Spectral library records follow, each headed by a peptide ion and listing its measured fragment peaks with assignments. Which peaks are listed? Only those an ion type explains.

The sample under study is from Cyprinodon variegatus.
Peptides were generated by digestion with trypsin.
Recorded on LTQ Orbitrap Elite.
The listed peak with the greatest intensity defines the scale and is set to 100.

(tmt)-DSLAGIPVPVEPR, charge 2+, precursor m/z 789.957
[169.134, 25] (int PV-CO)
[175.119, 32] (y1)
[197.129, 26] (int PV)
[230.171, 36] (intact tag)
[255.145, 32] (y2-NH3)
[272.172, 100] (y2)
[326.172, 24] (int PVE)
[345.198, 26] (b1)
[404.233, 12] (a2)
[432.232, 23] (b2)
[517.318, 7] (a3)
[522.293, 8] (int PVPVE)
[545.312, 24] (b3)
[580.308, 12] (y5-NH3)
[597.336, 12] (y5)
[616.349, 15] (b4)
[673.372, 97] (b5)
[758.461, 23] (a6)
[786.455, 65] (b6)
[793.457, 40] (y7)
[963.557, 21] (y9)
[982.571, 15] (b8)
[1034.596, 15] (y10)
[1578.901, 26] (p)
Match confidence: 99%

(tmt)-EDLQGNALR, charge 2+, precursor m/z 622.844
[101.071, 13] (Q immonium)
[112.087, 11] (R-NH3 immonium)
[158.092, 15] (y1-NH3)
[175.119, 78] (y1)
[230.170, 84] (intact tag)
[243.109, 9] (int GNA)
[271.176, 17] (y2-NH3)
[288.203, 15] (y2)
[331.218, 18] (a1)
[359.213, 17] (b1)
[456.256, 8] (y4-NH3)
[474.240, 87] (b2)
[530.305, 10] (y5)
[559.327, 10] (a3)
[587.322, 43] (b3)
[658.360, 12] (y6)
[687.386, 8] (a4)
[715.382, 35] (b4)
[755.372, 12] (b5-NH3)
[771.446, 58] (y7)
[772.400, 37] (b5)
[858.450, 25] (a6)
[886.449, 42] (b6)
[957.481, 12] (b7)
[1070.566, 11] (b8)
[1244.676, 100] (p)
Match confidence: 99%

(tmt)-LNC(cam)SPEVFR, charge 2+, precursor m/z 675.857
[120.081, 22] (F immonium)
[175.119, 37] (y1)
[230.170, 100] (intact tag)
[305.161, 10] (y2-NH3)
[315.177, 7] (y5-H2O 2+)
[315.259, 12] (a1)
[322.188, 5] (y2)
[343.255, 11] (b1)
[404.229, 4] (y3-NH3)
[421.256, 12] (y3)
[457.296, 19] (b2)
[589.332, 10] (a3)
[617.327, 12] (b3)
[630.323, 9] (y5-NH3)
[647.348, 11] (y5)
[704.361, 25] (b4)
[734.381, 5] (y6)
[894.410, 7] (y7)
[902.461, 20] (a6)
[930.454, 16] (b6)
[991.424, 5] (y8-NH3)
[1008.453, 14] (y8)
Match confidence: 99%

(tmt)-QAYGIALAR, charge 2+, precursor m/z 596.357
[112.087, 10] (R-NH3 immonium)
[136.076, 9] (Y immonium)
[158.092, 29] (y1-NH3)
[175.119, 90] (y1)
[229.129, 20] (y2-NH3)
[230.170, 100] (intact tag)
[242.149, 12] (int GIA)
[246.156, 10] (y2)
[292.129, 14] (int AYG)
[330.234, 26] (a1)
[334.176, 8] (int YGI)
[342.213, 10] (y3-NH3)
[358.229, 42] (b1)
[401.271, 9] (a2)
[405.213, 23] (int AYGI)
[413.250, 7] (y4-NH3)
[429.265, 27] (b2)
[430.280, 14] (y4)
[592.328, 20] (b3)
[600.383, 17] (y6)
[649.350, 93] (b4)
[734.439, 20] (a5)
[762.434, 63] (b5)
[833.471, 59] (b6)
[1191.703, 59] (p)
Match confidence: 99%

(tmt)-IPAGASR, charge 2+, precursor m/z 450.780
[112.087, 4] (R-NH3 immonium)
[158.093, 10] (y1-NH3)
[175.119, 22] (y1)
[200.103, 2] (int AGA)
[216.098, 2] (int GAS)
[226.119, 16] (int PAG)
[230.170, 100] (intact tag)
[245.124, 13] (y2-NH3)
[262.151, 2] (y2)
[297.156, 15] (int PAGA)
[315.259, 34] (a1)
[316.162, 3] (y3-NH3)
[333.188, 2] (y3)
[343.254, 29] (b1)
[373.184, 6] (y4-NH3)
[384.188, 5] (int PAGAS)
[390.210, 5] (y4)
[440.306, 6] (b2)
[444.221, 4] (y5-NH3)
[461.246, 8] (y5)
[483.349, 1] (a3)
[511.344, 4] (b3)
[540.289, 5] (y6-H2O)
[541.272, 22] (y6-NH3)
[558.299, 70] (y6)
[568.366, 17] (b4)
[611.408, 5] (a5)
[639.404, 6] (b5)
[900.545, 28] (p)
Match confidence: 98%